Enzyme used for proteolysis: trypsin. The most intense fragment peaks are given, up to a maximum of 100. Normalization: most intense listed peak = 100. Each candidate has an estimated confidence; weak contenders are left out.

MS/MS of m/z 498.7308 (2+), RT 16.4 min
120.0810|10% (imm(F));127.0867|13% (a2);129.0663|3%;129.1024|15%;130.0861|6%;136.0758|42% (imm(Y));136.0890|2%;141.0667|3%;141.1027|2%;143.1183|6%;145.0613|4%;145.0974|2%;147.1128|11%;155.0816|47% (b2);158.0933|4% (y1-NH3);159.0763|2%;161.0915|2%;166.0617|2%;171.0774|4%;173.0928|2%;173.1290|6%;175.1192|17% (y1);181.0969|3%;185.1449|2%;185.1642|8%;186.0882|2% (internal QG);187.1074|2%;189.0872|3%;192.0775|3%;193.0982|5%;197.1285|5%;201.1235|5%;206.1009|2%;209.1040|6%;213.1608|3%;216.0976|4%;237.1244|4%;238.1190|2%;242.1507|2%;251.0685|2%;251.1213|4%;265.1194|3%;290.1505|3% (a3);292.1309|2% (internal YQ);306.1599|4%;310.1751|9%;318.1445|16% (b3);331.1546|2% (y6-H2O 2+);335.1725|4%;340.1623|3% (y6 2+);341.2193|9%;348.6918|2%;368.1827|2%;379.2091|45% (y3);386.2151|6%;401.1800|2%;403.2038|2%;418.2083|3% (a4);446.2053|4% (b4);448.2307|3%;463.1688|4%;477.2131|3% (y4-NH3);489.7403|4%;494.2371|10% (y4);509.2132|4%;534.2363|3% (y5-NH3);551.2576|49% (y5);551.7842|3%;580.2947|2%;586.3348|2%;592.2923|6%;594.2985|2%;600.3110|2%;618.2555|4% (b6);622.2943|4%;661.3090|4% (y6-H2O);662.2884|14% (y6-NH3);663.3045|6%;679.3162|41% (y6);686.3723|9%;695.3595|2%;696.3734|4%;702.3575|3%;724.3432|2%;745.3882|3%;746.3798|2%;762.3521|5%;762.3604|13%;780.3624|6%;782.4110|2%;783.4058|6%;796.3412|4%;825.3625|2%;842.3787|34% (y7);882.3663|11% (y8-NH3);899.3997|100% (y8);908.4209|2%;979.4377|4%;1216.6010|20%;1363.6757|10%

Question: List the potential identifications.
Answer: PGYQGDGFR (prob. 99%)